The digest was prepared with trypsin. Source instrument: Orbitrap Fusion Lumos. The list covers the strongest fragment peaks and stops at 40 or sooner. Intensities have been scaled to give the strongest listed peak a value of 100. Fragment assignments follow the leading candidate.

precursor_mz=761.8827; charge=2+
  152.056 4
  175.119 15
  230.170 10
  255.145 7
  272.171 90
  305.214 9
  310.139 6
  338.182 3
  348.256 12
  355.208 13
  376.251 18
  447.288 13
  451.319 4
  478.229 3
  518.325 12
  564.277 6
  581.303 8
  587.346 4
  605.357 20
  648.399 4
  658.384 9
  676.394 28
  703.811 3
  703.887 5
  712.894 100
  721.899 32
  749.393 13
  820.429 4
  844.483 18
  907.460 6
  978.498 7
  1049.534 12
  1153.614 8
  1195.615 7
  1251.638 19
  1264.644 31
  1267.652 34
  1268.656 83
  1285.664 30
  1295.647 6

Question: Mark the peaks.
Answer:
175.12 y1 +R
272.17 y2 +P
376.25 b1 +(+304.21)-A
447.29 b2 +A
518.33 b3 +A
605.36 b4 +S
676.39 b5 +A
844.48 b7 +PA
255.15 y2-NH3
355.21 y3-H3PO4
581.30 y5-H3PO4
749.39 y7-H3PO4
820.43 y8-H3PO4
907.46 y9-H3PO4
978.50 y10-H3PO4
1049.53 y11-H3PO4
587.35 b4-H2O
658.38 b5-H2O
1153.61 b10-H3PO4
348.26 a1
648.40 a5
712.89 precursor-H3PO4 2+
305.21 cleaved tag

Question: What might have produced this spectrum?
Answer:
- (+304.21)-AAASAPAPET(+79.97)PR (very strong)

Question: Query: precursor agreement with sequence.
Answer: The theoretical m/z is 761.8829, which gives an error of -0.3 ppm.

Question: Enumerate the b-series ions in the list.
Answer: b1, b2, b3, b4, b5 and b7.